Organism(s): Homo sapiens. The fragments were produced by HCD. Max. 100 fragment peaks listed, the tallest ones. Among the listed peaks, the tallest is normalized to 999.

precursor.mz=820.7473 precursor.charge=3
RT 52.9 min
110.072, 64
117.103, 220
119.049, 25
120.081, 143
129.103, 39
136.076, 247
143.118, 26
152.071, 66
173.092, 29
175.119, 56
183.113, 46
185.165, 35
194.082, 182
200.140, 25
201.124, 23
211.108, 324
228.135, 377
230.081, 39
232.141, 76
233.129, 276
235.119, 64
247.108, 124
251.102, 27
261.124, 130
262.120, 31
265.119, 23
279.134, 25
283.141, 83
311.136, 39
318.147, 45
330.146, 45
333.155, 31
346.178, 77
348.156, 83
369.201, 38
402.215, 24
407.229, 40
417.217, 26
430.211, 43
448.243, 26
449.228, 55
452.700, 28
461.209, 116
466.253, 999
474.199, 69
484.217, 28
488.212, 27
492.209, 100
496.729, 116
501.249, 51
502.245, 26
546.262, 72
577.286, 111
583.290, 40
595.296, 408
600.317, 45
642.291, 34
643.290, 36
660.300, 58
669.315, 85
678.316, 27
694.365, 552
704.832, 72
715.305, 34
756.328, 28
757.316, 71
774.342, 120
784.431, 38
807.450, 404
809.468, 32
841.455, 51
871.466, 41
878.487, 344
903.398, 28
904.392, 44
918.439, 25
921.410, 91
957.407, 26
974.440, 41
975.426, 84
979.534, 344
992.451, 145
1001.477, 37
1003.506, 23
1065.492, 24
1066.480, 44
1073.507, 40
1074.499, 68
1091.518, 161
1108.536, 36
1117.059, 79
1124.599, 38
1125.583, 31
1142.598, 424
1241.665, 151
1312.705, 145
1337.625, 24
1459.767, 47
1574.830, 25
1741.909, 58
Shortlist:
- VQPYSGSPANFAVYTALVEPHGR (confidence 0.99)
Modified residues: none
Elemental formula: C112H166N30O33
Precursor error: -1.3 ppm
Explained intensity: 68%
Taxon: Homo sapiens
Measured neutral mass: 2459.220 Da
Peak labels: imm(H) (110.072), imm(F) (120.081), imm(Y) (136.076), int TA (173.092), y1 (175.119), a2 (200.140), b2-NH3 (211.108), b2 (228.135), y2 (232.141), int PY-CO (233.129), int PH (235.119), int YT-H2O (247.108), int YS (251.102), int PY (261.124), int NF (262.120), int YT (265.119), int PAN (283.141), int PYS-H2O (330.146), int ANF (333.155), int PYS (348.156), y3 (369.201), int PANF (430.211), y4-H2O (448.243), y4-NH3 (449.228), y4 (466.253), int PYSGS (492.209), int PANFA (501.249), y5-H2O (577.286), y5 (595.296), int PANFAV (600.317), y6 (694.365), y7 (807.450), y8 (878.487), y9 (979.534), b10 (1001.477), y21-NH3^2 (1108.536), y21^2 (1117.059), y10 (1142.598), y11 (1241.665), y12 (1312.705), y13 (1459.767), y16 (1741.909)